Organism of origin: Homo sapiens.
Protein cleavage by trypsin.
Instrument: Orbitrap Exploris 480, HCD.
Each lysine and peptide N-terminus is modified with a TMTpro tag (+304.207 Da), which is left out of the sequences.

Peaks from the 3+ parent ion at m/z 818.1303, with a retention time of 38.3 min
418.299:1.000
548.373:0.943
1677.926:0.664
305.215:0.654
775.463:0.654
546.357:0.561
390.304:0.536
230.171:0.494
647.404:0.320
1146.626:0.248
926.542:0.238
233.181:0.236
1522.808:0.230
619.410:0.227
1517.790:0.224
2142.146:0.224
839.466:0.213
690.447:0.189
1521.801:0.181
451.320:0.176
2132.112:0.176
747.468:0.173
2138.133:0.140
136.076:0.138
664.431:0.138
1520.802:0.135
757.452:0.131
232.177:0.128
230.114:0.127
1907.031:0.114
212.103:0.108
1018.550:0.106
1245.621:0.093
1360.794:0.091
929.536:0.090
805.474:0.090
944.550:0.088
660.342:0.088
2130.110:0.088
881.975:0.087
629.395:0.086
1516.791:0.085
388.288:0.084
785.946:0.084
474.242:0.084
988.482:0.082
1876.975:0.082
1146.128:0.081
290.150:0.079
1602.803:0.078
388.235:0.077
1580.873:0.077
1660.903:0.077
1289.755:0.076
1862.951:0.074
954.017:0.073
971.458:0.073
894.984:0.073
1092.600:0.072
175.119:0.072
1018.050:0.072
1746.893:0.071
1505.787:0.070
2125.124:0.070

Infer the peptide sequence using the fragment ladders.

The precursor, m/z 818.1303 with charge state 3+, has neutral mass 2451.369 Da.

With water plus a proton (19.018) as the starting point, the y ladder from the C-terminus reads:
y1 451.320: +432.302 = K(+304.21)
y2 548.373: +97.053 = P
y3 619.410: +71.037 = A
y4 690.447: +71.037 = A
y5 805.474: +115.027 = D
y ion 1289.755: +484.281 = a gap, left open
y ion 1360.794: +71.039 = A
y ion 1580.873: +220.079 = a mass that would fit G + Y
y ion 1677.926: +97.053 = P
y ion 1907.031: +229.105 = a mass that would fit Q + T
Last y -> MH+ (whole peptide): 545.35 = a mass that would fit L/I + Q, after taking off the terminal +304.21

Stepping through the b ions from the N-terminus, beginning from a proton (1.007):
b1 418.299: +417.292 = L/I with the terminal +304.21
b2 546.357: +128.058 = Q
b3 647.404: +101.047 = T
b4 775.463: +128.059 = Q
b6 929.536: +154.073 = a mass that would fit G + P
b7 1092.600: +163.064 = Y

Across the two ladders, b 929.536 to the complement of y 1580.873: 57.03 = G

Result: LQTQPGYA[484.281]DAAPK, incomplete where a mass is shown. L = Leu or Ile.

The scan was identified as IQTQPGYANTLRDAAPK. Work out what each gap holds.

484.281 Da is NTLR, whose residues add up to 484.276.
The whole peptide comes to 2451.373 Da, against 2451.369 measured.

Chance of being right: 99%
Ions assigned:
imm. Y 136.076
QT-18 internal 212.103
QT internal 230.114
tag ion 305.215
a1 390.304
b1 418.299
y1 451.320
b2 546.357
y2 548.373
y3 619.410
b3-18 629.395
b3 647.404
y4 690.447
a4 747.468
b4-18 757.452
b4 775.463
y5 805.474
y13^2 839.466
b13^2 881.975
y14-17^2 894.984
b6 929.536
y6-17 944.550
y15^2 954.017
y16^2 1018.050
y16^2 isotope 1018.550
b7 1092.600
y9 1289.755
y10 1360.794
y12 1580.873
y13-17 1660.903
y13 1677.926
y15 1907.031